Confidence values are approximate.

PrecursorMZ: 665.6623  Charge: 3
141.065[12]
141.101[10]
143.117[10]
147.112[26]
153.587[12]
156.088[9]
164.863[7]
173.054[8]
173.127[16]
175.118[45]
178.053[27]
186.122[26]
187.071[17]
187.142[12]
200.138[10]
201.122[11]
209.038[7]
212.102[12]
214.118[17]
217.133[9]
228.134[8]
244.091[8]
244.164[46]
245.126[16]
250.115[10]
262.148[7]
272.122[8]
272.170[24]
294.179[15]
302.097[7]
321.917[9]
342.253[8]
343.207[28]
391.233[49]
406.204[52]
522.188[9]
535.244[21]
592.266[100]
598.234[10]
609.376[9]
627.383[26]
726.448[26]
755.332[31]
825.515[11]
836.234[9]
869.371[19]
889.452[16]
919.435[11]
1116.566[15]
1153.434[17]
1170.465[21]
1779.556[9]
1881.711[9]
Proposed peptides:
  AKGIGSIVVGDENYGEGSSR, probability 0.99
Elemental formula: C83H135N25O32 | Calculated mass: 1993.9705 Da | Explained intensity: 54% | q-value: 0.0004 | From protein: Aconitate hydratase A (acnA, A0A0K2G845) | Protein's organism: Nitrospira moscoviensis | Measured neutral mass: 1993.965 Da | Residues whose order the peaks leave open: A1-K2, G3-I7, G10-E12, G17-S18
Peak assignments:
GD internal 173.054
SI-CO internal 173.127
y1 175.118
KG internal 186.122
GE internal 187.071
b2 200.138
SI internal 201.122
GIG internal 228.134
EN internal 244.091
y2-NH3 245.126
y2 262.148
VGD internal 272.122
GDE internal 302.097
y4 406.204
y5 535.244
y6 592.266
b7-H2O 609.376
b7 627.383
b8 726.448
y7 755.332
b9 825.515
y8 869.371
y11-NH3 1153.434
y11 1170.465

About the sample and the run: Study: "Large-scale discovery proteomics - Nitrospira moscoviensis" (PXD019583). Taxon: Nitrospira moscoviensis. Recorded for this sample: run type: fraction series; strain: M-1; genome: NZ_CP011801.1; material: cells; medium: NOB mineral salts medium with nitrite; setting: membrane bioreactor, steady state; extract: soluble protein fraction, high pH reversed-phase fractionated; fraction: high pH fraction 3. Proteolysis was carried out with trypsin. Tandem mass spectra were obtained on Q Exactive.